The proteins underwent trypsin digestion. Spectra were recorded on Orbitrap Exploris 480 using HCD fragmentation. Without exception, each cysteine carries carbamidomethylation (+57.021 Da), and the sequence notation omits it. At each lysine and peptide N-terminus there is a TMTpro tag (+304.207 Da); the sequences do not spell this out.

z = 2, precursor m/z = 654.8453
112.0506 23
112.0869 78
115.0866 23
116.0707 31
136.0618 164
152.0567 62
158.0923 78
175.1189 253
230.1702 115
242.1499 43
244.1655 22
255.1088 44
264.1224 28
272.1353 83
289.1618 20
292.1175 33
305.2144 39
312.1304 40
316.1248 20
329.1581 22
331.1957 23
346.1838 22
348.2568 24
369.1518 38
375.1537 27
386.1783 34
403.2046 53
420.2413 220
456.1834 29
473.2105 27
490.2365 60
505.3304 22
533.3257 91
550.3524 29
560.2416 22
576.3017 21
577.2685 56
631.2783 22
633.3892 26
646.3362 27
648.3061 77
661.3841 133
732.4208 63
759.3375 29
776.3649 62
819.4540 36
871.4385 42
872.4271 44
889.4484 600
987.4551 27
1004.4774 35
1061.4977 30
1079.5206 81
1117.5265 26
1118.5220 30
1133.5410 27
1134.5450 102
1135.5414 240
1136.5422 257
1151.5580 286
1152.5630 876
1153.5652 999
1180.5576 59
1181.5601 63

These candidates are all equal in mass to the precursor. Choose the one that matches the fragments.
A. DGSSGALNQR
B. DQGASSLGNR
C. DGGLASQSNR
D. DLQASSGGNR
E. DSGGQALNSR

D
Matching b and y ions: 3 for A, 5 for B, 4 for C, 14 for D and 3 for E.

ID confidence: near certain, 99%
Interpreted peaks: 889.4484 (y9), 175.1189 (y1), 420.2413 (b1), 661.3841 (b3), 533.3257 (b2), 272.1353 (y2-NH3), 112.0869 (R-NH3 immonium), 158.0923 (y1-NH3), 648.3061 (y7), 732.4208 (b4), 776.3649 (y8), 490.2365 (y5), 577.2685 (y6), 403.2046 (y4), 872.4271 (y9-NH3), 871.4385 (y9-H2O), 305.2144 (cleaved tag), 819.4540 (b5), 386.1783 (y4-NH3), 759.3375 (y8-NH3), 646.3362 (prec-NH3^2+), 473.2105 (y5-NH3), 633.3892 (a3), 346.1838 (y3), 329.1581 (y3-NH3), 560.2416 (y6-NH3), 505.3304 (a2), 631.2783 (y7-NH3), 316.1248 (int SGGN), 289.1618 (y2)